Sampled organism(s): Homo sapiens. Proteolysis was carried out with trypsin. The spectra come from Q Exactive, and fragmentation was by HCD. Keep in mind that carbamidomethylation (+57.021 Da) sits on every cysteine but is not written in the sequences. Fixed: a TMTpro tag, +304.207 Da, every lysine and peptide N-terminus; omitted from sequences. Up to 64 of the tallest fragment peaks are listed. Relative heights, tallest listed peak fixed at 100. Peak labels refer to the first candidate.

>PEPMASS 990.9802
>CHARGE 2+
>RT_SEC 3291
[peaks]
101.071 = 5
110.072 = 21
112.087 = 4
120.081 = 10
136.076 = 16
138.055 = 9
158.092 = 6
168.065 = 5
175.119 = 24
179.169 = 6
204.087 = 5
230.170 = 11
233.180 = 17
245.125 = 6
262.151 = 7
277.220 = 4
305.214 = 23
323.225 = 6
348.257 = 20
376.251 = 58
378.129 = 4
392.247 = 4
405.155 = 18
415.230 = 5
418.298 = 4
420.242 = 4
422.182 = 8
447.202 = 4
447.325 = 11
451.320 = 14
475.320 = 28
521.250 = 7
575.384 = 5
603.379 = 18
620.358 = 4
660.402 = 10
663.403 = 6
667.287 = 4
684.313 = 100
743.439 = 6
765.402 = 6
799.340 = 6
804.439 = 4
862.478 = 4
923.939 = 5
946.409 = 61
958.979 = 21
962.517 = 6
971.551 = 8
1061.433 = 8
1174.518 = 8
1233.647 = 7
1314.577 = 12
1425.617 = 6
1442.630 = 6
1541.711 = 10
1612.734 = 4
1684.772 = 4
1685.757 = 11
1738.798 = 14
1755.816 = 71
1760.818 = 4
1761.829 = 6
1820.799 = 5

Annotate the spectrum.
684.313: y5 | 946.409: y7 | 376.251: b1 | 475.320: b2 | 175.119: y1 | 305.214: intact tag | 958.979: precursor-CH4SO²⁺ | 348.257: a1 | 603.379: b3 | 405.155: y3-NH3 | 136.076: immonium Y | 1314.577: y11-CH4SO | 447.325: a2 | 120.081: immonium F | 660.402: b4 | 1541.711: y13-CH4SO | 422.182: y3 | 1061.433: y8 | 971.551: b7-CH4SO | 1174.518: y9 | 262.151: y2 | 521.250: y4 | 1233.647: b9-CH4SO | 245.125: y2-NH3 | 799.340: y6 | 743.439: b5-CH4SO | 1442.630: y12-CH4SO | 158.092: y1-NH3 | 101.071: immonium Q | 575.384: a3 | 378.129: int DFD | 112.087: immonium R-NH3 | 667.287: y5-NH3

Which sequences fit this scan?
AVQGM(ox)LDFDYVCSR, probability 0.99

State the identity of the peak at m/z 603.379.
The signal at m/z 603.379 is annotated b3: the first 3 residues (AVQ), charge 1+.